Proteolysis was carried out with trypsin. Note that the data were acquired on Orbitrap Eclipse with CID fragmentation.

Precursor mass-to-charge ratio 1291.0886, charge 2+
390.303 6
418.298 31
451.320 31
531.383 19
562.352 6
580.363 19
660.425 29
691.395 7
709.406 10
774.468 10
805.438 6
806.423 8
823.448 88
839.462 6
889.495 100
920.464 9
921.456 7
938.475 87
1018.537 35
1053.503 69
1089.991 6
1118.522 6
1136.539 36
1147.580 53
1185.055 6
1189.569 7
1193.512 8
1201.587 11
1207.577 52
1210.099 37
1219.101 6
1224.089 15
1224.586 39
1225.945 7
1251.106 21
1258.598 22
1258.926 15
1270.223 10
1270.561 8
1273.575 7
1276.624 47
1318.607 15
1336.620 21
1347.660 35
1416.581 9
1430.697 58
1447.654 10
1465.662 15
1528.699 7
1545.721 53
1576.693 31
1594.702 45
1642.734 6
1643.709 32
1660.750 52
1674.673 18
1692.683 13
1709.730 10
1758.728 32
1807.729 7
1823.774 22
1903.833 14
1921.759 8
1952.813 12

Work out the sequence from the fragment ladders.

The precursor ion at m/z 1291.0886 carries charge 2+, so its neutral mass is 2580.163 Da.

y series, read from the C-terminus, starting from water plus a proton (19.018):
y1 451.320: +432.302 = K(+304.21)
y2 580.363: +129.043 = E
y3 709.406: +129.043 = E
y4 823.448: +114.042 = N
y5 938.475: +115.027 = D
y6 1053.503: +115.028 = D
y(n) 1692.683: +639.180 = residues not identified by this step
y(n) 1921.759: +229.076 = perhaps D + N (order unknown)
Whole peptide (MH+) minus the last y ion: 659.41 = residues not identified by this step

b fragments, read from the N-terminus, starting with one proton (1.007):
b1 418.298: +417.291 = L/I with the terminal +304.21
b2 531.383: +113.085 = L/I
b3 660.425: +129.042 = E
b4 774.468: +114.043 = N
b5 889.495: +115.027 = D
b6 1018.537: +129.042 = E
b7 1147.580: +129.043 = E
b8 1276.624: +129.044 = E
b9 1347.660: +71.036 = A
b(n) 1643.709: +296.049 = residues not identified by this step
b(n) 1758.728: +115.019 = D

Joining the ladders at b 1347.660 and y 1053.503: 181.01 = T(+79.97)

The peptide matched here is (+304.21)-ILENDEEEAT(+79.97)DDNEEK(+304.21); its mass is calculated as 2580.161 Da. These steps cannot tell L from I.

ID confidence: 99%
Ions assigned: 451.320 [y_1], 580.363 [y_2], 709.406 [y_3], 823.448 [y_4], 938.475 [y_5], 1053.503 [y_6], 1692.683 [y_11], 1921.759 [y_13], 418.298 [b_1], 531.383 [b_2], 660.425 [b_3], 774.468 [b_4], 889.495 [b_5], 1018.537 [b_6], 1147.580 [b_7], 1276.624 [b_8], 1347.660 [b_9], 1643.709 [b_11], 1758.728 [b_12], 562.352 [y_2-H2O], 691.395 [y_3-H2O], 805.438 [y_4-H2O], 806.423 [y_4-NH3], 920.464 [y_5-H2O], 921.456 [y_5-NH3], 1136.539 [y_7-H3PO4], 1207.577 [y_8-H3PO4], 1336.620 [y_9-H3PO4], 1416.581 [y_9-H2O], 1465.662 [y_10-H3PO4], 1594.702 [y_11-H3PO4], 1674.673 [y_11-H2O], 1709.730 [y_12-H3PO4], 1823.774 [y_13-H3PO4], 1952.813 [y_14-H3PO4], 1430.697 [b_10-H3PO4], 1545.721 [b_11-H3PO4], 1660.750 [b_12-H3PO4], 1903.833 [b_14-H3PO4], 390.303 [a_1]